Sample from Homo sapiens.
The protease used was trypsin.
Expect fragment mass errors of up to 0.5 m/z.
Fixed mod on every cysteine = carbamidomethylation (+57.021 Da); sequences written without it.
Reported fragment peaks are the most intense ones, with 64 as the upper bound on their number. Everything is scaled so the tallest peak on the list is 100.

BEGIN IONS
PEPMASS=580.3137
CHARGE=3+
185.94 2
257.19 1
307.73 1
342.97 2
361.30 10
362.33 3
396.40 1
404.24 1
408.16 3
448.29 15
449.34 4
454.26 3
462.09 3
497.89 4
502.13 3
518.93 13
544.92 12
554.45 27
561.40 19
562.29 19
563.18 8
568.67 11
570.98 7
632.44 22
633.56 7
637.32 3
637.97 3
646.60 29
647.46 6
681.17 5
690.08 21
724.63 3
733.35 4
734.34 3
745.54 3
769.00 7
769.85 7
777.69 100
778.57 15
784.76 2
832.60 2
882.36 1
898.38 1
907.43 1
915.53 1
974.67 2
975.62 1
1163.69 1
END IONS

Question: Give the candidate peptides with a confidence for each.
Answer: GQPM(ox)VHGALSLALSSVR [near certain, 99%]

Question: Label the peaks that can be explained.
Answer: 185.94 = b(2); 361.30 = y(3); 448.29 = y(4); 449.34 = y(4) 13C; 454.26 = b(9)^2+; 497.89 = b(10)^2+; 518.93 = y(15)^3+; 554.45 = b(11)^2+; 561.40 = y(5); 632.44 = y(6); 633.56 = y(6) 13C; 646.60 = b(13)^2+ or y(13)-H2O^2+; 690.08 = b(14)^2+; 724.63 = b(15)-H2O^2+; 733.35 = b(15)^2+; 745.54 = y(7); 777.69 = y(15)^2+; 832.60 = y(8); 907.43 = b(9)

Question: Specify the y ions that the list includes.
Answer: y3, y4, y5, y6, y7, y8 and y15.

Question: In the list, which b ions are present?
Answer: b2, b9, b10, b11, b14 and b15.

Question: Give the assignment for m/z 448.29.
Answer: At m/z 448.29: y(4), corresponding to the last 4 residues (SSVR), charge 1+.

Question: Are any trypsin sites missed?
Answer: Missed cleavages: none.